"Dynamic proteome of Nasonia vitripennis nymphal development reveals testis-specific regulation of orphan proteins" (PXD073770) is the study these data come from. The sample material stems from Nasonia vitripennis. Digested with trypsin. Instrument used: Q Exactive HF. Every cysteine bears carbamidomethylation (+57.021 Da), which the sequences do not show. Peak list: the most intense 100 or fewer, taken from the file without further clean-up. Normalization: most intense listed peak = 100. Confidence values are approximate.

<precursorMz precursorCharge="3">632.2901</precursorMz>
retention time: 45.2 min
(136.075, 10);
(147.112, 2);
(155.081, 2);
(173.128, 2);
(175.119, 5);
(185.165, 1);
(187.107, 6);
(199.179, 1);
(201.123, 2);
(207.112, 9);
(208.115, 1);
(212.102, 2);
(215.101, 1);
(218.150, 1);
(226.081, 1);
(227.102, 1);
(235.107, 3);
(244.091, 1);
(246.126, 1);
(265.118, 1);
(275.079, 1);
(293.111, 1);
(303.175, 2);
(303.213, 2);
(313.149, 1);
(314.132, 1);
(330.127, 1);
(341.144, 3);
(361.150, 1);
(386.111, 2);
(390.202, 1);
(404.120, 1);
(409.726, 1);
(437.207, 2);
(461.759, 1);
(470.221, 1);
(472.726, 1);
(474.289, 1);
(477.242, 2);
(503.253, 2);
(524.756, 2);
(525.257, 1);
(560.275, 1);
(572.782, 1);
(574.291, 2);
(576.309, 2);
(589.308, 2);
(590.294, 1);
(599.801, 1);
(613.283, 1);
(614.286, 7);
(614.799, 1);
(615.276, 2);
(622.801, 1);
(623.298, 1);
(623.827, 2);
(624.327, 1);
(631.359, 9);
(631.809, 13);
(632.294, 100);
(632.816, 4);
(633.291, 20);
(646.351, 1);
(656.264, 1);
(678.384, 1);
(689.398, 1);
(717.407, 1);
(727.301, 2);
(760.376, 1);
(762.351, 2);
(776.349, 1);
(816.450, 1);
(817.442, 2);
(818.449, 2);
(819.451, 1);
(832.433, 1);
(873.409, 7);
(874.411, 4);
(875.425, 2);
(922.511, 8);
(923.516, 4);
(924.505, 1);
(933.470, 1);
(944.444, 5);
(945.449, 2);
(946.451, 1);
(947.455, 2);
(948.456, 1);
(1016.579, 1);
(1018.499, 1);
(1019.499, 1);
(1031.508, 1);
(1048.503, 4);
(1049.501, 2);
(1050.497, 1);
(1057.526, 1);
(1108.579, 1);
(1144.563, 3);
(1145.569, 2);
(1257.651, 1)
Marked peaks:
| m/z | ion |
|---|---|
| 147.112 | y_1 |
| 218.150 | y_2 |
| 613.283 | y_5 |
| 776.349 | y_6 |
| 873.409 | y_7 |
| 437.207 | y_7++ |
| 944.444 | y_8 |
| 472.726 | y_8++ |
| 1057.526 | y_9 |
| 1144.563 | y_10 |
| 572.782 | y_10++ |
| 1257.651 | y_11 |
| 235.107 | b_2 |
| 201.123 | y_2-NH3 |
| 207.112 | a_2 |
| 632.294 | parent+++ |
| 361.150 | internal CLS |
| 386.111 | internal ENC-H2O |
| 404.120 | internal ENC |
| 656.264 | internal PYHEE |
| 727.301 | internal PYHEEA |
| 136.075 | immonium Y |
| 208.115 | a_2 M+1 |
| 874.411 | y_7 M+1 |
| 945.449 | y_8 M+1 |
| 946.451 | y_8 M+2 |
| 1145.569 | y_10 M+1 |
What it could be:
1. AYENCLSIAPYHEEAK, 99%
PTMs: only the fixed ones
Chemical formula: C83H123N21O28S
Calculated mass: 1893.8567 Da
Error: -4.3 ppm
Matched intensity: 51%
Cleavages seen: 10 of 15
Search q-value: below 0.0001
Apparently also in the isolation window: DVDDTKDWIR (2+, m/z 631.80): y_1 175.119, b_2 215.101, b_3 330.127, y_4 589.308, y_6 818.449, y_7 933.470, y_8 1048.503